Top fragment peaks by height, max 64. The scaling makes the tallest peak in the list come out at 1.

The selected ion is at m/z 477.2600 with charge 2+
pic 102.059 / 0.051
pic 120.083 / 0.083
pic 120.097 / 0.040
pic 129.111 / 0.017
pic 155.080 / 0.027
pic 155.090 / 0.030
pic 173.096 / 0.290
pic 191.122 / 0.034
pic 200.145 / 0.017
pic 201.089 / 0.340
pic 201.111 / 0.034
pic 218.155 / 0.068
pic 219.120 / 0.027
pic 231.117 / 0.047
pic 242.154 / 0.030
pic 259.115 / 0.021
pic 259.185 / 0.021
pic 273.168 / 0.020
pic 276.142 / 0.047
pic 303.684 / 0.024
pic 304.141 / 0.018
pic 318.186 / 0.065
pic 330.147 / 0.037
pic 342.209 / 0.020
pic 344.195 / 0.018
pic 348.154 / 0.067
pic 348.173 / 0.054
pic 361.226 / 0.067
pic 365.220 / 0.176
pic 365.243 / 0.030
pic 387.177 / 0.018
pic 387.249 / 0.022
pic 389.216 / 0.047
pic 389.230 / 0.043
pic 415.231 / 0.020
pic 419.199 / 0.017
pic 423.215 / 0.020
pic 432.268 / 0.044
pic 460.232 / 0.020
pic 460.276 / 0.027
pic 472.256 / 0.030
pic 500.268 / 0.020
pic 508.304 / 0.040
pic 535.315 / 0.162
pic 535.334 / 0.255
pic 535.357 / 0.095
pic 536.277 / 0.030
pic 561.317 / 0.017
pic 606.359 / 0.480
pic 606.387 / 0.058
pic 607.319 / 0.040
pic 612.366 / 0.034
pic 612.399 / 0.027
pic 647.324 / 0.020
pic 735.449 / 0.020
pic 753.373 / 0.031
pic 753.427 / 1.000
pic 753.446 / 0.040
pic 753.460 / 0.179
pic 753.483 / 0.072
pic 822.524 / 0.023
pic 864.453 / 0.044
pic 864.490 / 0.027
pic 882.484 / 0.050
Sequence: AEFAGLFAK
Reliability: very strong
Other possibilities: none found
Mass error: +3.8 ppm
Explained intensity: 61%
Backbone bonds with an ion: 6 of 8
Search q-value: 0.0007
Observed mass: 952.505 Da
Order taken from the database: G5-L6, A8-K9
Fragment matches: y2+ (218.155), y3+ (365.220), y5+ (535.315), y6+ (606.359), y6++ (303.684), y7+ (753.427), y8+ (882.484), b2+ (201.089), b3+ (348.154), b4+ (419.199), y8-H2O+ (864.453), b3-H2O+ (330.147), a2+ (173.096), internal-AGL (242.154), internal-GLF (318.186), internal-FAGL (389.216), imm(F) (120.083)

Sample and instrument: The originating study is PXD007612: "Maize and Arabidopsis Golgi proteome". Organisms in this study: Arabidopsis thaliana and Zea mays. Proteins were digested with trypsin. Instrument used: TripleTOF 5600.